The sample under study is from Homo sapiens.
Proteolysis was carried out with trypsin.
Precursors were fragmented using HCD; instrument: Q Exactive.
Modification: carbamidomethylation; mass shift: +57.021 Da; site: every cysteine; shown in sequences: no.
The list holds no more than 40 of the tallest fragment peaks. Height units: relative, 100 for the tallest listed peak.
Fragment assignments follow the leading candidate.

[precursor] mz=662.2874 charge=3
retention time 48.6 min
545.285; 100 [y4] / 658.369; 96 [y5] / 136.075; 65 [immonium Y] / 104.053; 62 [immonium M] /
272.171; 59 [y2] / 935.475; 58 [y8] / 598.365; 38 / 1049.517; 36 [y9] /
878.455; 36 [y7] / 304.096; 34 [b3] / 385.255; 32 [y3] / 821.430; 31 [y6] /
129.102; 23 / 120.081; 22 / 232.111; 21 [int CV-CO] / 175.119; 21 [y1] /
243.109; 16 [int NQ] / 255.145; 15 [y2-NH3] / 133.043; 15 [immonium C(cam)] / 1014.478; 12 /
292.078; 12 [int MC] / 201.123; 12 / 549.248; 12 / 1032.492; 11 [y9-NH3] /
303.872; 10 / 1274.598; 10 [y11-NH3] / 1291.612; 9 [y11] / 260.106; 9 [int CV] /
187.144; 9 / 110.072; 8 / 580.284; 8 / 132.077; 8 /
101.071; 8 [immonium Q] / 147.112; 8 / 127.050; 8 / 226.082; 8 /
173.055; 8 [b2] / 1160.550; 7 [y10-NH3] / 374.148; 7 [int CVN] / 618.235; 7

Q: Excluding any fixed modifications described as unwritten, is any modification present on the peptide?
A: No.

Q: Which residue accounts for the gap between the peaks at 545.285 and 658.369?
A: Taking the difference yields 113.084, in agreement with leucine or isoleucine (L/I), residue mass 113.084.

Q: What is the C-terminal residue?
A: R, arginine.

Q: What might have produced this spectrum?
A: GDMMCVNQNGGYLCIPR
Probability correct: 99%

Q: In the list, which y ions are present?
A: y1, y2, y3, y4, y5, y6, y7, y8, y9 and y11.

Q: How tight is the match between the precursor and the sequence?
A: From the calculated m/z, 662.2881, an error of -1.0 ppm follows.

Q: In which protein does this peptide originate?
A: Fibulin-5 (FBLN5, Q9UBX5), residues 55 to 71.

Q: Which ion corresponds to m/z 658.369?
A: The ion observed at m/z 658.369 is y5. It represents the last 5 residues (LCIPR), charge 1+.